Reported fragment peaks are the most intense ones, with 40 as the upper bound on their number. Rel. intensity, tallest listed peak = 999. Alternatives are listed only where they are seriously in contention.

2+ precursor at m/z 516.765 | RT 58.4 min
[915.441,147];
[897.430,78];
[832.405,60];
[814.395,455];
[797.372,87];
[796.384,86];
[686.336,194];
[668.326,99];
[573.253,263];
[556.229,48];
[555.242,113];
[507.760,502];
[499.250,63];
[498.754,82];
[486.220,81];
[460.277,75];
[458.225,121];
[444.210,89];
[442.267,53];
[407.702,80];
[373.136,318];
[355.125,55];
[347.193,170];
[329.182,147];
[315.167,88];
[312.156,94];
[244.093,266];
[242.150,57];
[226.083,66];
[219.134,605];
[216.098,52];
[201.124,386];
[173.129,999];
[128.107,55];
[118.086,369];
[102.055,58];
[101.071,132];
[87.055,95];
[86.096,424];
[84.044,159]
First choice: SINEEIQTV
Confidence: almost certain
Modifications: none
Chemical formula: C43H73N11O18
Calculated mass: 1031.5135 Da
Cleavages seen: 7 of 8
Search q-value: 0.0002
Protein: Deoxynucleotidyltransferase terminal-interacting protein 1 (DNTTIP1, Q9H147)
Protein positions: 77-85
Species: Homo sapiens
Measured neutral mass: 1031.515 Da
Residues whose order the peaks leave open: S1-I2
Fragment matches: 118.086 = y1; 219.134 = y2; 347.193 = y3; 460.277 = y4; 832.405 = y7; 201.124 = b2; 315.167 = b3; 444.210 = b4; 573.253 = b5; 686.336 = b6; 814.395 = b7; 915.441 = b8; 329.182 = y3-H2O; 442.267 = y4-H2O; 555.242 = b5-H2O; 556.229 = b5-NH3; 668.326 = b6-H2O; 796.384 = b7-H2O; 797.372 = b7-NH3; 897.430 = b8-H2O; 173.129 = a2; 507.760 = prec-H2O++; 216.098 = internal NE-CO; 226.083 = internal NE-H2O; 242.150 = internal IQ; 244.093 = internal NE; 355.125 = internal NEE-H2O; 373.136 = internal NEE; 486.220 = internal INEE; 84.044 = immonium E-H2O; 86.096 = immonium L/I; 87.055 = immonium N; 101.071 = immonium Q; 102.055 = immonium E

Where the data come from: Source species: Homo sapiens. Conditions of this sample: run type: fraction series; strain: SK-N-MC expressing HLA-A*02:01; material: cells; health: Ewing sarcoma; treatment: interferon gamma; dose: 100 IU/mL; time: 24 h; extract: HLA class I peptides (bb7.2 immunoprecipitation); fraction: 5. The peptides went into the measurement without being digested by a protease. Acquisition: HCD on Orbitrap Fusion.